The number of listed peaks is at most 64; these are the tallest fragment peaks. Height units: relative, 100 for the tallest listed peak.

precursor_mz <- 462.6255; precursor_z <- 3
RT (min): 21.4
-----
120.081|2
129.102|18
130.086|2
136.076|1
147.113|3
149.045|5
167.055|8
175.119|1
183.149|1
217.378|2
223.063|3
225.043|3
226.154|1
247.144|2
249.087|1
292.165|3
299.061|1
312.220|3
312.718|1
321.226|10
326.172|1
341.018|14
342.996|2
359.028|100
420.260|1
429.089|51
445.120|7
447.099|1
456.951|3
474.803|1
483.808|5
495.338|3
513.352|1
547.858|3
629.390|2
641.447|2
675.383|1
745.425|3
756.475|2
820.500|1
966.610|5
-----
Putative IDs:
1) KYKPLDLRPKK (99%)
Mods: none
Theoretical neutral mass: 1384.8555 Da
Precursor error: -0.6 ppm
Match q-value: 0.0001
Protein: Large ribosomal subunit protein uL29 (Rpl35, Q6ZWV7)
Position in protein: 77-87
Protein's organism: Mus musculus
Neutral mass: 1384.855 Da
Order not fixed by the main ion series: P4-L5, L7-K10
Peak assignments: 129.102 [y1-H2O], 321.226 [y5++], 483.808 [y8++], 966.610 [y8], 147.113 [y1], 456.951 [prec-NH3+++], 547.858 [y9++], 745.425 [b6], 292.165 [b2], 130.086 [y1-NH3], 641.447 [y5], 629.390 [y10++], 756.475 [y6], 312.718 [y5-NH3++], 474.803 [y8-H2O++], 136.076 [immonium Y], 420.260 [b3]

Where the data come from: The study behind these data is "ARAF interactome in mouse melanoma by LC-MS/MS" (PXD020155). Sample species: Mus musculus. Recorded for this sample: strain: NRAS-mutated mouse melanoma cells; material: cultured melanoma cells; medium: HAM F-12 with 10% fetal bovine serum; extract: anti-ARAF immunoprecipitation, on-bead tryptic digest. Peptides were generated by digestion with trypsin. Acquisition: HCD on Q Exactive HF-X.